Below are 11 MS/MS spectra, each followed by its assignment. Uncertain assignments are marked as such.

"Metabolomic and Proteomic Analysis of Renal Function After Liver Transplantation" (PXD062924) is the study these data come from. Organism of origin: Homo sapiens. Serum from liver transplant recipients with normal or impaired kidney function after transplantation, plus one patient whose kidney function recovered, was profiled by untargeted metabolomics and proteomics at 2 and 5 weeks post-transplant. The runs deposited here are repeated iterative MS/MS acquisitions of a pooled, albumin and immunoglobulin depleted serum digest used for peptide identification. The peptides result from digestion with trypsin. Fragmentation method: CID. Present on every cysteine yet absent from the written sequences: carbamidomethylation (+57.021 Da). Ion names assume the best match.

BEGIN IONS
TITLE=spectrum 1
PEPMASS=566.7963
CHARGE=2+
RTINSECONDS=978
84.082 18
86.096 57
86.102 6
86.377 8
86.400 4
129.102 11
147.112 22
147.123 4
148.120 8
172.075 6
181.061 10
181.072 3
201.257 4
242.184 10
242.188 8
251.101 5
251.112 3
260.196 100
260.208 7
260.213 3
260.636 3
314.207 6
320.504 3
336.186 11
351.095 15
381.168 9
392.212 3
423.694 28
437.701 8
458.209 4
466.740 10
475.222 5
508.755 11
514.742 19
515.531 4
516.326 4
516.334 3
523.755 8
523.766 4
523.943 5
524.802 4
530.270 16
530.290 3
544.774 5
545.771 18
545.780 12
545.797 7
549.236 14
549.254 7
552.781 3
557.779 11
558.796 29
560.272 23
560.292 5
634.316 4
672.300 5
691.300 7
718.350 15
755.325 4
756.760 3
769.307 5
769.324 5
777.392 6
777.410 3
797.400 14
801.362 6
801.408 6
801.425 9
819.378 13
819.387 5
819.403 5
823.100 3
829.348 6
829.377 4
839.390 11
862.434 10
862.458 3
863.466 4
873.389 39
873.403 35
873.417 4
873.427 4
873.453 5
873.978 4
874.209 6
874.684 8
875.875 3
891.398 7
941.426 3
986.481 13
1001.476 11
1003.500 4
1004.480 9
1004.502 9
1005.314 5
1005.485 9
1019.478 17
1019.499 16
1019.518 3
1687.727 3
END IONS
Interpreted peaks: 147.112: y_1 +K | 260.196: y_2 +L | 560.272: y_4 +YD[+21.9819] | 718.350: y_6 +GT | 819.387: y_7 +T | 466.740: y_8++ +I | 1019.499: y_9 +S | 314.207: b_3 +LSI | 873.403: b_8 | 986.481: b_9 +L | 129.102: y_1-H2O | 242.188: y_2-H2O | 801.362: y_7-H2O | 1001.476: y_9-H2O | 84.082: immonium K-NH3 | 86.096: immonium L/I
Sequences that fit:
#1 LSITGTYDLK plus a sodium ion in place of a proton (+21.982 Da), site not determined: 0.90
Source protein: Alpha-1-antitrypsin (SERPINA1, P01009) | Position in protein: 315-324 | Protein's organism: Homo sapiens

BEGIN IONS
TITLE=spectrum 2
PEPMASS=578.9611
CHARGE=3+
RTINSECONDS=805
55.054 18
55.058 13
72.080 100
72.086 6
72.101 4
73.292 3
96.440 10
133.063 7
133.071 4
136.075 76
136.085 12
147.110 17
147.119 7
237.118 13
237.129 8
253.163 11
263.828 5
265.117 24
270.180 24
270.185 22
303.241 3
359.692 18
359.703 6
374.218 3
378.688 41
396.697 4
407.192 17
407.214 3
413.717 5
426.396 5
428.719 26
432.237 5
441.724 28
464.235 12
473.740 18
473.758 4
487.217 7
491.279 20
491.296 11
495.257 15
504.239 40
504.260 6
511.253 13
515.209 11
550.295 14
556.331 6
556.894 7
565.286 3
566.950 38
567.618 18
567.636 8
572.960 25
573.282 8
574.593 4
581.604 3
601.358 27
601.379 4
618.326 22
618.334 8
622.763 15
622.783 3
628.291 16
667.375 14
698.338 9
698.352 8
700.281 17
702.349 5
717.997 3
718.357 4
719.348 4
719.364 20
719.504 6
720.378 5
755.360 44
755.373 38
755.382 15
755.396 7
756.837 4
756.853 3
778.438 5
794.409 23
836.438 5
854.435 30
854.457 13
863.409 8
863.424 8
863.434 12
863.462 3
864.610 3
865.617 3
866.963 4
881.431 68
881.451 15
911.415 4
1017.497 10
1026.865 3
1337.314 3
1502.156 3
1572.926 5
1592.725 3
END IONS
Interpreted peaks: nothing assigned
Sequences that fit: none found

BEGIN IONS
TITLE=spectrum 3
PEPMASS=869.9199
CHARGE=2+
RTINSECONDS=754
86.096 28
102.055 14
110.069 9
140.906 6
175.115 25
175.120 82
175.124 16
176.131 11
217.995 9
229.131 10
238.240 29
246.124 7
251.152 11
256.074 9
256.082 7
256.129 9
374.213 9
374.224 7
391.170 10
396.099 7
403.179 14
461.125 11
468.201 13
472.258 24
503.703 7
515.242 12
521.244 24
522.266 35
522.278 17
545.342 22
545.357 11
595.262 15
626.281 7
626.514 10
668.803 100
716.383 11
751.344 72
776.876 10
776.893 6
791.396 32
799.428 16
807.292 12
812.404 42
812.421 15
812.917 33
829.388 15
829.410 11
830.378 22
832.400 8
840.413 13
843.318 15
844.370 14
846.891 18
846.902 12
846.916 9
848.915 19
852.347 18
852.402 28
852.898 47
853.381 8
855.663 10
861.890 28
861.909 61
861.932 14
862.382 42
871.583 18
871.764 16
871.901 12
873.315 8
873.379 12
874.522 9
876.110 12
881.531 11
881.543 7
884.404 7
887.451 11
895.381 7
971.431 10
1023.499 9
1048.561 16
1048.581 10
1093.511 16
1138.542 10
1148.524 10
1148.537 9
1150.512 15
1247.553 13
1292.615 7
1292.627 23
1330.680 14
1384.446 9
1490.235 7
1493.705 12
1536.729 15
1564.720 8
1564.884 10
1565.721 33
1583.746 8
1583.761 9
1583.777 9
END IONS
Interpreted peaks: nothing assigned
Sequences that fit: no reliable match

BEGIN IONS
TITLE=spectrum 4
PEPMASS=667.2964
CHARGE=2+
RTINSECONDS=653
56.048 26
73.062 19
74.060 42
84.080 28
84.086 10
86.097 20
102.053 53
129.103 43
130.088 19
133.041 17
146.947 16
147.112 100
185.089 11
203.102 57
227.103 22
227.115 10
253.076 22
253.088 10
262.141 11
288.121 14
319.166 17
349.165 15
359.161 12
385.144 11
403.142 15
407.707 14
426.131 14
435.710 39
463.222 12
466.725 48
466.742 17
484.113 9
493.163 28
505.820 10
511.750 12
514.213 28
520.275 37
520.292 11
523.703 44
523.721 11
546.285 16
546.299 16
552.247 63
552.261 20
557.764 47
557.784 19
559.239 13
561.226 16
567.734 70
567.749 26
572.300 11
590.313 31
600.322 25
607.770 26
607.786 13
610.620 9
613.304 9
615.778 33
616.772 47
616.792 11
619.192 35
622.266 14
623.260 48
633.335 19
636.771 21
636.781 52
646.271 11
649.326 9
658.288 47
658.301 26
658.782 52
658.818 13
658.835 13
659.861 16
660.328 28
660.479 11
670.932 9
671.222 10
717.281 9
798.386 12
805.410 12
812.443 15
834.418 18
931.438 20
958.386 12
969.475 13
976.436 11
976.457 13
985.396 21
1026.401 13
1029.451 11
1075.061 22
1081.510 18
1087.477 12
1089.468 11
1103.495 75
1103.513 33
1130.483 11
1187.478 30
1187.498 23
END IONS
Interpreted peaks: nothing assigned
Sequences that fit: no confident match

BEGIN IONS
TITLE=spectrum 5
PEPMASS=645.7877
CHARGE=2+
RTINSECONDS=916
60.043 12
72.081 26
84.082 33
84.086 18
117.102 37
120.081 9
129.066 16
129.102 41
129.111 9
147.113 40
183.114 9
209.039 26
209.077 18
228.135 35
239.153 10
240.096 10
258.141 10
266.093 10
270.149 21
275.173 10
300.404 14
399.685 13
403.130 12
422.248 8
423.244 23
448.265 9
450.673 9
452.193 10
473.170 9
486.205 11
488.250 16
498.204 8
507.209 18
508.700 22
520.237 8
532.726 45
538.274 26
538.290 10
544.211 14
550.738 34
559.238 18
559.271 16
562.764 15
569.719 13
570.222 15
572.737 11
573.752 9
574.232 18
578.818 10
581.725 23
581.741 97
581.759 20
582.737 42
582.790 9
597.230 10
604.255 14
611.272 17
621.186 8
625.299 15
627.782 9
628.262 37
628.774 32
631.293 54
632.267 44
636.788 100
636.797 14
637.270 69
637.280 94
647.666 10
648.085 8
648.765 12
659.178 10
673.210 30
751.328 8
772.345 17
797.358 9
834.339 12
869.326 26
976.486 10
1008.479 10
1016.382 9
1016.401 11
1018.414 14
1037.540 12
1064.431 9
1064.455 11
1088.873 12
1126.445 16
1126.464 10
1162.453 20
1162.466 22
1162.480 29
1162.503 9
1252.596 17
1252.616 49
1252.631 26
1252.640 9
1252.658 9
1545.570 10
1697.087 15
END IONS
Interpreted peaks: 147.113: y_1 +K | 275.173: y_2 +Q | 422.248: y_3 +F | 228.135: b_2 +VQ | 488.250: b_4 +PY | 869.326: b_7 +LD[+37.9469]D | 1016.401: b_8 +F | 129.102: y_1-H2O | 258.141: y_2-NH3 | 520.237: y_4-NH3 | 673.210: y_5-NH3 | 1126.445: b_9-H2O | 636.788: precursor-H2O++ | 637.270: precursor-NH3++ | 72.081: immonium V | 84.082: immonium K-NH3 | 120.081: immonium F
Sequences that fit:
#1 VQPYLDDFQK and a calcium ion in place of two protons (+37.947 Da), position not fixed by the fragments: 0.35

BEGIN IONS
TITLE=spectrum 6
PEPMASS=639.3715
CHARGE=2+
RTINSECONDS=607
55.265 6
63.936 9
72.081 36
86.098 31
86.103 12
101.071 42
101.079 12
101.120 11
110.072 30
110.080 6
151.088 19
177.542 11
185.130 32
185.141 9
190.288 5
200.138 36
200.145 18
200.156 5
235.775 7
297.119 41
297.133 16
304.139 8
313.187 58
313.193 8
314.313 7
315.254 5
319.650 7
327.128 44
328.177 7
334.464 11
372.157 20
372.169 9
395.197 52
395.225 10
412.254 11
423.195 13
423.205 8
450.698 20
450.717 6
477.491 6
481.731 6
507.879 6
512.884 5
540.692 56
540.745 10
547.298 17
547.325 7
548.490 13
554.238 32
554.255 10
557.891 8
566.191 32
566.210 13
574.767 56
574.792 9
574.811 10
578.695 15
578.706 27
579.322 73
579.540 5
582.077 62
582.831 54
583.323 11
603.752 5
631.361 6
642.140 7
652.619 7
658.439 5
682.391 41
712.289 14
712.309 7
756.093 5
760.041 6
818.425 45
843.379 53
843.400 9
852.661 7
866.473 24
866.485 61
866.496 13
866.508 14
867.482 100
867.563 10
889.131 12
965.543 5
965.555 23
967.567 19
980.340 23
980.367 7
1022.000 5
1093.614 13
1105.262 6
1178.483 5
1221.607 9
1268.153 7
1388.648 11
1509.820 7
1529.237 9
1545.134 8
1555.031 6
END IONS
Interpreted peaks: 682.391: y_6 | 866.485: y_8 +PS | 965.555: y_9 +V | 1093.614: y_10 +Q | 582.831: y_11++ +A | 185.130: b_2 +LA | 313.187: b_3 +Q | 412.254: b_4 +V | 395.225: b_4-NH3 | 579.322: b_6-NH3 | 72.081: immonium V | 86.098: immonium L/I | 101.071: immonium Q | 110.072: immonium H
Sequences that fit:
#1 LAQVPSHTVVAR: 0.55

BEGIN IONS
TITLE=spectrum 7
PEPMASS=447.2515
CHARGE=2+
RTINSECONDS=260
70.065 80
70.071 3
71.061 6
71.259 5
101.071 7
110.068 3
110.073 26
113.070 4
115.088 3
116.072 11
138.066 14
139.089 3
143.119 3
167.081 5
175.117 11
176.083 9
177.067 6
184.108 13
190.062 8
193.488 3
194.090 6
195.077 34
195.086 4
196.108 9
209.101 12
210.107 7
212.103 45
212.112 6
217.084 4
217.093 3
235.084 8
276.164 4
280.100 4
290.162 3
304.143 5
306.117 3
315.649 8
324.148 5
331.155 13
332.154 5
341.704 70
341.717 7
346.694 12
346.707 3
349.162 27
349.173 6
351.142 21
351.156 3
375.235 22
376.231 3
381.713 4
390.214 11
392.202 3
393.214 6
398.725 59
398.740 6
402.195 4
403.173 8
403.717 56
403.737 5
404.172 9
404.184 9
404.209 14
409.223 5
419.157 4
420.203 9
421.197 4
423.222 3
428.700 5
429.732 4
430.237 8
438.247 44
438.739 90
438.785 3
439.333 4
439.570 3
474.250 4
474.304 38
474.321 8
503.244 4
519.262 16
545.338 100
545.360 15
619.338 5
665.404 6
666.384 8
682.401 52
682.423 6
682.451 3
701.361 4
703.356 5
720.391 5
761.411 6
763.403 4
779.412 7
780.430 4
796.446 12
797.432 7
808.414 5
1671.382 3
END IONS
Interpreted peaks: 175.117: y_1 +R | 276.164: y_2 +T | 375.235: y_3 +V | 474.304: y_4 +V | 545.338: y_5 +A | 682.401: y_6 +H | 341.704: y_6++ | 796.446: y_7 +N | 398.725: y_7++ | 212.103: b_2 +PN | 349.162: b_3 +H | 420.203: b_4 +A | 519.262: b_5 +V | 779.412: y_7-NH3 | 390.214: y_7-NH3++ | 194.090: b_2-H2O | 195.077: b_2-NH3 | 331.155: b_3-H2O | 403.173: b_4-NH3 | 184.108: a_2 | 392.202: a_4 | 438.247: precursor-H2O++ | 438.739: precursor-NH3++ | 70.065: immonium P | 110.073: immonium H
Sequences that fit:
#1 PNHAVVTR: 0.99
Modified residues: none | Explained intensity: 62% | Source protein: Serotransferrin (TF, P02787) | Position in protein: 602-609 | Protein's organism: Homo sapiens | Peptide ends: one end was not made by the enzyme

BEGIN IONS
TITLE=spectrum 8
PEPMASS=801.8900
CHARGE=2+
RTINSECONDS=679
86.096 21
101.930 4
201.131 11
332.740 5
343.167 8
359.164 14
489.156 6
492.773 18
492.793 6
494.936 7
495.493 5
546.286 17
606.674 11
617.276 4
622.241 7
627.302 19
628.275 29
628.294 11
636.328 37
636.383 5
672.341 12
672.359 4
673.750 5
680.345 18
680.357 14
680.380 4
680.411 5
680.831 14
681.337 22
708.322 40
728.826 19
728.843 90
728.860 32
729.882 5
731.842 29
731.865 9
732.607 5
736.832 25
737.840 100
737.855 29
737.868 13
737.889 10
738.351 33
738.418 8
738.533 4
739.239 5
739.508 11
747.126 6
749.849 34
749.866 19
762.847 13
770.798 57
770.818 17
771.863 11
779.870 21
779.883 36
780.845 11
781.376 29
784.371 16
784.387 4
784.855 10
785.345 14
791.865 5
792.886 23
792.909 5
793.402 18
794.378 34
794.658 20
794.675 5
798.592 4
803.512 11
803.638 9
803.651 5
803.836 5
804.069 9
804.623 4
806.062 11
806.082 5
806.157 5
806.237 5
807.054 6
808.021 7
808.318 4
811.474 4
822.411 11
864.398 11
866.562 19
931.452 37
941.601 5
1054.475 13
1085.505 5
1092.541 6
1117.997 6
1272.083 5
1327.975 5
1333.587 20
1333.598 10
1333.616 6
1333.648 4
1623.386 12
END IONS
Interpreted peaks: nothing assigned
Sequences that fit: not identified

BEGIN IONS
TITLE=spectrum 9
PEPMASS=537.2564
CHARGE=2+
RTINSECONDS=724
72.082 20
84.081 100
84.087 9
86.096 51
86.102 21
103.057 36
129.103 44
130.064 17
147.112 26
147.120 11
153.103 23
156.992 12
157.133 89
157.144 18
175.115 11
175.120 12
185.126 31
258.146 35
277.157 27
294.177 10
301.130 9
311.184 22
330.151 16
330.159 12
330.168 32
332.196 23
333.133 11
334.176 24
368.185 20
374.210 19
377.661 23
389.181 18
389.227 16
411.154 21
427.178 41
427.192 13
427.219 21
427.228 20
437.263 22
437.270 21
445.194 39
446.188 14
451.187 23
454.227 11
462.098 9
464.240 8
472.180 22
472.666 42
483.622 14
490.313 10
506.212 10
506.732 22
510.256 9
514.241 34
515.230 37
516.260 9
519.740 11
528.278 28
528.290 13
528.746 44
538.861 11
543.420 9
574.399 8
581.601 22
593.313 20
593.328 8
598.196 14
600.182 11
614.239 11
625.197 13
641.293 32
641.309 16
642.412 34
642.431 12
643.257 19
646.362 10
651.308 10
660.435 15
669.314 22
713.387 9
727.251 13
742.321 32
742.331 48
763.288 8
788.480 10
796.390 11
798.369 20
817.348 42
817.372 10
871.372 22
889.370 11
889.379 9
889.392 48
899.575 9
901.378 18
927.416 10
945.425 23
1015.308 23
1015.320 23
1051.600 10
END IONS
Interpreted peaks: 147.112: y_1 +K | 427.178: y_3 +E[+21.9819]E | 643.257: y_5 +SE | 742.321: y_6 +V | 889.392: y_7 +F | 445.194: y_7++ | 185.126: b_2 +AL | 332.196: b_3 +F | 798.369: b_7 | 927.416: b_8 +E | 129.103: y_1-H2O | 258.146: y_2-H2O | 871.372: y_7-H2O | 157.133: a_2 | 528.746: precursor-NH3++ | 334.176: int(FVS) | 72.082: immonium V | 84.081: immonium K-NH3 | 86.096: immonium L/I
Sequences that fit:
#1 ALFVSEEEK plus a sodium ion in place of a proton (+21.982 Da), site not determined: 0.90
Source protein: Complement factor B (CFB, P00751) | Position in protein: 630-638 | Protein's organism: Homo sapiens

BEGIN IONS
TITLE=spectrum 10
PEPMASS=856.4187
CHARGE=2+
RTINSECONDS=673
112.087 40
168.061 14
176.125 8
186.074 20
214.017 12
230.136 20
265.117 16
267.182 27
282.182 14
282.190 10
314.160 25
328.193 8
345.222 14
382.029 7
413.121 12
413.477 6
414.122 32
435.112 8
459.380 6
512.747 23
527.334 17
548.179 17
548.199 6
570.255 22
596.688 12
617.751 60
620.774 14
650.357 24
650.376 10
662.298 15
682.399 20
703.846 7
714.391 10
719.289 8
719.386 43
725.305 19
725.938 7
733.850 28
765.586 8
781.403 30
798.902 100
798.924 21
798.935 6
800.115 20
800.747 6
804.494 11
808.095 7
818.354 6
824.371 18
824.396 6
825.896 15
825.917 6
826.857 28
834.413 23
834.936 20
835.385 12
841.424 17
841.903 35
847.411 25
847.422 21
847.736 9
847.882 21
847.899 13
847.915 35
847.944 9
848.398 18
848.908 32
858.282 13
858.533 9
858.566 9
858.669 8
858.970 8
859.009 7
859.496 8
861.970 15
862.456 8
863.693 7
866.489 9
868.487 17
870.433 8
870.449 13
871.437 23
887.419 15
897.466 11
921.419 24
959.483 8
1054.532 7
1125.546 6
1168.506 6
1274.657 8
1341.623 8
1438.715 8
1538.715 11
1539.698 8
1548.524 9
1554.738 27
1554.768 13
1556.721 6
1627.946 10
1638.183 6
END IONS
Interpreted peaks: nothing assigned
Sequences that fit: no peptide assigned

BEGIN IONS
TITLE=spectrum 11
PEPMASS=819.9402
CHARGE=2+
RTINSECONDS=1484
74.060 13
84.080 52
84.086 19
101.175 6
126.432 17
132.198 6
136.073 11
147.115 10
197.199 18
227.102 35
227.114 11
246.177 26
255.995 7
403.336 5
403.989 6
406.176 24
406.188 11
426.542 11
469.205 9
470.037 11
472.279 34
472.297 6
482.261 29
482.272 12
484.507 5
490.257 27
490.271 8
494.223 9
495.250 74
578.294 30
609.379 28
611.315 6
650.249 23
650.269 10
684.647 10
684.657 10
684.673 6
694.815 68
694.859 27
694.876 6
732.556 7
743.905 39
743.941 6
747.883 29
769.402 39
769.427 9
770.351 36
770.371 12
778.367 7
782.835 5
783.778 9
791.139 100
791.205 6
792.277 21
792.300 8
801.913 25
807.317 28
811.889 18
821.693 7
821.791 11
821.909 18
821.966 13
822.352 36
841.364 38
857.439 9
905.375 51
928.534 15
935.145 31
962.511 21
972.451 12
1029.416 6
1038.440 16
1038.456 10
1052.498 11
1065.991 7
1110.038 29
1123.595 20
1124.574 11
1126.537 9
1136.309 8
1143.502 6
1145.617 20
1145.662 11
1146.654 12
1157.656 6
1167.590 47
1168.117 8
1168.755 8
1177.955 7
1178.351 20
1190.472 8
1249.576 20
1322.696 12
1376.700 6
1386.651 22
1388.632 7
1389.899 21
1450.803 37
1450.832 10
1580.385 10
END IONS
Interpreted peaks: nothing assigned
Sequences that fit: no reliable match